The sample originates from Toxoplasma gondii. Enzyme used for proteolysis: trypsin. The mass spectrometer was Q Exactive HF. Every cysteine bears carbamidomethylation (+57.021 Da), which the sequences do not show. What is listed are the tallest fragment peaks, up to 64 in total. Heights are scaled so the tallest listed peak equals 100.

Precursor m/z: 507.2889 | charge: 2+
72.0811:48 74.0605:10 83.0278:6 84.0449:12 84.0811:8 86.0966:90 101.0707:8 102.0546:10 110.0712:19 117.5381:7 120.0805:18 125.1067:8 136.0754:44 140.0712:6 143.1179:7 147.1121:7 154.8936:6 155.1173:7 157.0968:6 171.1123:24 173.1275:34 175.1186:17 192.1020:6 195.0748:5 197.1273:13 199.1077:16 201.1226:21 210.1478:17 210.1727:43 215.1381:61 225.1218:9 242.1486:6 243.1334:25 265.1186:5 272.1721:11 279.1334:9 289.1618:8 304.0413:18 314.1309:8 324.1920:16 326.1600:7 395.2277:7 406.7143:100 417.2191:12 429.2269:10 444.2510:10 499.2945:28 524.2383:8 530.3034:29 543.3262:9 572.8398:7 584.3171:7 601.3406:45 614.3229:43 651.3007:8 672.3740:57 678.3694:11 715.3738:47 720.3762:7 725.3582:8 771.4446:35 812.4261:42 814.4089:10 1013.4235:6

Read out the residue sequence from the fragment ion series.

Precursor: m/z 507.2889; charge: 2+; neutral mass: 1012.563 Da.

y ladder from the C-terminus, baseline water + proton = 19.018:
y1 175.1186: +156.1008 = R
y2 289.1618: +114.0432 = N
y3 417.2191: +128.0573 = Q
y4 530.3034: +113.0843 = L/I
y5 601.3406: +71.0372 = A
y6 672.3740: +71.0334 = A
y7 771.4446: +99.0706 = V
From the last y ion to the whole peptide (MH+): 242.13 = perhaps E + L/I, or K + N (order unknown)

Partial sequence: <242.13>VAALQNR. I and L are not distinguished.

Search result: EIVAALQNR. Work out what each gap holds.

The gap of 242.13 is EI, calculated 242.127.
The peptide's calculated mass is 1012.567 Da.

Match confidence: secure
Peak identities: 72.0811 immonium V, 84.0449 immonium E-H2O, 86.0966 immonium L/I, 101.0707 immonium Q, 102.0546 a1, 175.1186 y1, 215.1381 a2, 225.1218 b2-H2O, 242.1486 internal VAA, 243.1334 b2, 289.1618 y2, 324.1920 b3-H2O, 395.2277 b4-H2O, 417.2191 y3, 530.3034 y4, 584.3171 y5-NH3, 601.3406 y5, 672.3740 y6, 771.4446 y7
Likely also present: LSPTDNLPR (2+), giving 201.1226 b2, 272.1721 y2, 499.2945 y4, 614.3229 y5, 715.3738 y6, 812.4261 y7